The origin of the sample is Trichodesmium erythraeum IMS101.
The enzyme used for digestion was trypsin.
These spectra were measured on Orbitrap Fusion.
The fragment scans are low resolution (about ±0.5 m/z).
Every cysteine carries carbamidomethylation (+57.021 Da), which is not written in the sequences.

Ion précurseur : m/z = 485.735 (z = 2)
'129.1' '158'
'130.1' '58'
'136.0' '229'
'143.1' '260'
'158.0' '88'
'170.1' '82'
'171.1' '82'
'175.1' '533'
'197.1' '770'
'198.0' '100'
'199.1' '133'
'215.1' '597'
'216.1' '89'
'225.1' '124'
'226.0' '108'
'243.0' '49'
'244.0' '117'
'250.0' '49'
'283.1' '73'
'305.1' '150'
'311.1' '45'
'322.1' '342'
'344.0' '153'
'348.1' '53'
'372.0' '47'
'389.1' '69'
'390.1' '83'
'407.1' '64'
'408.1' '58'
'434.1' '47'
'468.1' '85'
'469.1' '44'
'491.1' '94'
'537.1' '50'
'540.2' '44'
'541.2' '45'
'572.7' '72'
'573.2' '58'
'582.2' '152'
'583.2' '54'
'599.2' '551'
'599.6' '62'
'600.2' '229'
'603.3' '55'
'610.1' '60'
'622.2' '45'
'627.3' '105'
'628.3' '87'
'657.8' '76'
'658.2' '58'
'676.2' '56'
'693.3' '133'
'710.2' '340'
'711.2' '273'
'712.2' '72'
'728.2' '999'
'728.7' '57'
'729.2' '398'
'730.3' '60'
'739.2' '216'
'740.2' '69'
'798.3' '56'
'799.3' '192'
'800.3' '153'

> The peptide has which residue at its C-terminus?
Arginine [R].

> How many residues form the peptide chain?
It contains 7 residues.

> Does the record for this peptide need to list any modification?
None to report.

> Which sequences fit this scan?
- EIENYFR (very strong)

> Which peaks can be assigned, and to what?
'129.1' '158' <unknown>
'130.1' '58' <unknown>
'136.0' '229' <imm. Y>
'143.1' '260' <unknown>
'158.0' '88' <y1-NH3>
'170.1' '82' <unknown>
'171.1' '82' <unknown>
'175.1' '533' <y1>
'197.1' '770' <unknown>
'198.0' '100' <unknown>
'199.1' '133' <unknown>
'215.1' '597' <a2>
'216.1' '89' <unknown>
'225.1' '124' <b2-H2O>
'226.0' '108' <unknown>
'243.0' '49' <b2>
'244.0' '117' <unknown>
'250.0' '49' <unknown>
'283.1' '73' <unknown>
'305.1' '150' <y2-NH3>
'311.1' '45' <unknown>
'322.1' '342' <y2>
'344.0' '153' <a3>
'348.1' '53' <unknown>
'372.0' '47' <b3>
'389.1' '69' <unknown>
'390.1' '83' <unknown>
'407.1' '64' <unknown>
'408.1' '58' <unknown>
'434.1' '47' <unknown>
'468.1' '85' <b4-H2O or y3-NH3>
'469.1' '44' <unknown>
'491.1' '94' <unknown>
'537.1' '50' <unknown>
'540.2' '44' <unknown>
'541.2' '45' <unknown>
'572.7' '72' <unknown>
'573.2' '58' <unknown>
'582.2' '152' <y4-NH3>
'583.2' '54' <y4-NH3 isotope>
'599.2' '551' <y4>
'599.6' '62' <unknown>
'600.2' '229' <unknown>
'603.3' '55' <unknown>
'610.1' '60' <unknown>
'622.2' '45' <unknown>
'627.3' '105' <unknown>
'628.3' '87' <unknown>
'657.8' '76' <unknown>
'658.2' '58' <unknown>
'676.2' '56' <unknown>
'693.3' '133' <unknown>
'710.2' '340' <unknown>
'711.2' '273' <unknown>
'712.2' '72' <unknown>
'728.2' '999' <y5>
'728.7' '57' <unknown>
'729.2' '398' <unknown>
'730.3' '60' <unknown>
'739.2' '216' <unknown>
'740.2' '69' <unknown>
'798.3' '56' <unknown>
'799.3' '192' <unknown>
'800.3' '153' <unknown>

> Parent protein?
UTP--glucose-1-phosphate uridylyltransferase (cugP, Q116R9), residues 59 to 65.